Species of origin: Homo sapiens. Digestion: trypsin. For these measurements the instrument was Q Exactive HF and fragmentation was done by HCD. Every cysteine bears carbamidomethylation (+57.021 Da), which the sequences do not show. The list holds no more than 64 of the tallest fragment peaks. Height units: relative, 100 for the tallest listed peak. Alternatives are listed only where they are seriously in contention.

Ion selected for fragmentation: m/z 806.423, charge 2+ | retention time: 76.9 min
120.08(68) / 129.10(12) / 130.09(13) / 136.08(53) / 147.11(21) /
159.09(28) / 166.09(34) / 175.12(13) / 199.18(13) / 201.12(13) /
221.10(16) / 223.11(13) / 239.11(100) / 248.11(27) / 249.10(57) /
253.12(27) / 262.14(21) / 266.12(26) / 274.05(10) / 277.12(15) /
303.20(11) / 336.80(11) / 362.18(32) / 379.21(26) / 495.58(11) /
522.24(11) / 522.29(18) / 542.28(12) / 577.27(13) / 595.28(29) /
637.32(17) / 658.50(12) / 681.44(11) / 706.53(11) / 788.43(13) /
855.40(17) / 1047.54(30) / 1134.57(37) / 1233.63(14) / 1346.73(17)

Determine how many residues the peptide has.
It has 14 residues.

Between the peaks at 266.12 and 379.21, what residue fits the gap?
Gap of 113.09 observed, consistent with residue mass 113.08 for leucine or isoleucine (L/I).

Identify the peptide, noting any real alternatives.
QHLVSPEALDFLDK, 0.99

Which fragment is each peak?
F immonium 120.08; y1-18 129.10; y1-17 130.09; y1 147.11; b2-18 248.11; b2-17 249.10; y2 262.14; b2 266.12; b3-17 362.18; b3 379.21; y4 522.29; y5 637.32; y9 1047.54; y10 1134.57; y11 1233.63; y12 1346.73

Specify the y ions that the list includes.
y1, y2, y4, y5, y9, y10, y11 and y12.

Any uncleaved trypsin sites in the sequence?
There are none.

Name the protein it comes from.
Casein kinase II subunit alpha (CSNK2A1, P68400), residues 290 to 303; number of other genes with the same peptide: 1.

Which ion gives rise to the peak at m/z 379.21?
The annotation at m/z 379.21 is b3, which stands for the first 3 residues (QHL), charge 1+.